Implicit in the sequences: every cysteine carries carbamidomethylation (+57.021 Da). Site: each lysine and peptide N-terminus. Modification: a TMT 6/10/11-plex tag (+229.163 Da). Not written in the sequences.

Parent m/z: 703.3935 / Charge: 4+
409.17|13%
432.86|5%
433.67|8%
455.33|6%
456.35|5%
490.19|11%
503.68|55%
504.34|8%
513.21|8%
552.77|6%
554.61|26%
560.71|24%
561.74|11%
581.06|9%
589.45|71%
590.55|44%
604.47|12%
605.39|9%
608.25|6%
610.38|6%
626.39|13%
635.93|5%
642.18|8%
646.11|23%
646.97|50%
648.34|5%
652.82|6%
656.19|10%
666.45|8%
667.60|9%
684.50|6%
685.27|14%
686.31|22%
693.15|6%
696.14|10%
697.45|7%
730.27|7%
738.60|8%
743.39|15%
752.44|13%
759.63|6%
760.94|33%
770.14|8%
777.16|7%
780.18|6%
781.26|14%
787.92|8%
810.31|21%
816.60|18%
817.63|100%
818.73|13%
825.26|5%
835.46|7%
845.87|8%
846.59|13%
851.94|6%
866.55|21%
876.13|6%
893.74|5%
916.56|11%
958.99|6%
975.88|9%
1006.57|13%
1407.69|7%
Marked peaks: y3 +AYR = 409.17 | y5 +QA = 608.25 | y7 +SD = 810.31 | y8^2 +V = 455.33 | y9 +P = 1006.57 | y9^2 = 503.68 | y10^2 +N = 560.71 | y11^2 +G = 589.45 | y12^2 +L = 646.11 | y15^2 +LDL = 816.60 | y16^2 +A = 851.94 | y17^2 +E = 916.56 | b4 = 666.45 | b6 +AE = 866.55 | b10^2 = 646.97 | b11 +D = 1407.69 | b12^2 +L = 760.94 | b13^2 +L = 817.63 | b14^2 +G = 845.87
Possible peptides: {"LIPLAELEALDLLGNPVSDQAAYR": 0.99}
Modified residues: only the fixed ones
Calculated mass: 2809.5429 Da
Mass error: +0.7 ppm
Matched intensity: 53%
Bonds covered: 15 of 23
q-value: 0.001
Source protein: Acidic leucine-rich nuclear phosphoprotein 32 family member E (PAPYR_9077, A0ABQ8UCU1)
Residues: 109-132
Taxon: Paratrimastix pyriformis

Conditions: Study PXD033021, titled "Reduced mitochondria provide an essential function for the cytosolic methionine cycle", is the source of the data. Organism of origin: Paratrimastix pyriformis. The sample: material: cells; tmt channels: differential centrifugation subcellular fractions (LOPIT). Protease: trypsin. Measured on Orbitrap Fusion (CID). Fragments were measured at unit resolution, so match them within 0.5 m/z.